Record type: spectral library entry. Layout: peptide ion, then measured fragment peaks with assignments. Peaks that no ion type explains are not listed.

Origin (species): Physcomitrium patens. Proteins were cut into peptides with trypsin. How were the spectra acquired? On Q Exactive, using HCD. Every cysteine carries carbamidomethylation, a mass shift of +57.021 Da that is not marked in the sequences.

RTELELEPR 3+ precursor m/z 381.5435
102.0553 52 imm(E)
158.0929 7 y1-NH3
175.1190 36 y1
255.1442 17 y2-NH3
258.1571 7 b2
272.1714 100 y2
359.2021 15 a3
383.2007 8 y3-H2O
387.1989 63 b3
401.2140 14 y3
472.2852 8 a4
500.2791 30 b4
514.2972 41 y4
601.3307 14 a5
625.3317 9 y5-H2O
629.3340 31 b5
643.3438 12 y5
How sure: 99%